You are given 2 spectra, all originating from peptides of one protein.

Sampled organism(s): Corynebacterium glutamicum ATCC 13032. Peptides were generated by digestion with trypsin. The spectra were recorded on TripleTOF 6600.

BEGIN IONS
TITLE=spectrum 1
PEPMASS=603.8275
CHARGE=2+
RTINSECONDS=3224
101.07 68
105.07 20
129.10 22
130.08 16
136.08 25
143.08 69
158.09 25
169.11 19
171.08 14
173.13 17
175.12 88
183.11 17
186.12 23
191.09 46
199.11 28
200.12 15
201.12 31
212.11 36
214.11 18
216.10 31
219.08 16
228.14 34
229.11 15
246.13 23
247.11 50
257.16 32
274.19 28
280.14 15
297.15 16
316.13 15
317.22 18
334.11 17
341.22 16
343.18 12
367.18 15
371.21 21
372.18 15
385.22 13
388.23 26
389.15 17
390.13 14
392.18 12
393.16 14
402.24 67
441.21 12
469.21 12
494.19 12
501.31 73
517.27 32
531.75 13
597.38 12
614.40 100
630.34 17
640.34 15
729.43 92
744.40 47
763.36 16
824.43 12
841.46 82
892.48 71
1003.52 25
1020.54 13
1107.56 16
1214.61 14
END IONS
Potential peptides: {"VSQYDIINVR": "very high"}
Annotated peaks: 175.12 is y1+; 274.19 is y2+; 388.23 is y3+; 501.31 is y4+; 614.40 is y5+; 729.43 is y6+; 892.48 is y7+; 1020.54 is y8+; 1107.56 is y9+; 158.09 is y1-NH3+; 257.16 is y2-NH3+; 371.21 is y3-NH3+; 597.38 is y5-NH3+; 1003.52 is y8-NH3+; 297.15 is b3-H2O+; 341.22 is internal IIN; 392.18 is internal YDI; 136.08 is imm(Y)

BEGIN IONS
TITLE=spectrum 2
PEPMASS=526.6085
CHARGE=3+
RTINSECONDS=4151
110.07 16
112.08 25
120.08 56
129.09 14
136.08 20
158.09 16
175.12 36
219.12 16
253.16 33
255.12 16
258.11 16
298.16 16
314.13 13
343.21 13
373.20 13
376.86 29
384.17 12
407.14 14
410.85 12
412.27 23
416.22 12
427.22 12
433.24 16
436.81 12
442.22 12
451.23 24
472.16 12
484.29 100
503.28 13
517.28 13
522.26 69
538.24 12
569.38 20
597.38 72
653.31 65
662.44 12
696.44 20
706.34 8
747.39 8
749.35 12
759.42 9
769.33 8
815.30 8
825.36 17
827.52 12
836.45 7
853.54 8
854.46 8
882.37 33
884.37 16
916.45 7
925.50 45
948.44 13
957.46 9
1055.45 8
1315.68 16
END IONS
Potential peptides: {"LRVDLVGGDMAFER": "very high"}
Annotated peaks: 175.12 is y1+; 451.23 is y3+; 522.26 is y4+; 653.31 is y5+; 825.36 is y7+; 882.37 is y8+; 484.29 is b4+; 597.38 is b5+; 696.44 is b6+; 925.50 is b9+; 158.09 is y1-NH3+; 253.16 is b2-NH3+; 569.38 is a5+; 120.08 is imm(F)

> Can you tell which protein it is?
Small ribosomal subunit protein uS4 (rpsD, Q8NSV4).

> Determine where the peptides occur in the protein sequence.
LRVDLVGGDMAFER (15-28), VSQYDIINVR (132-141).

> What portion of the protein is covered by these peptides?
24 out of 201 residues (12%).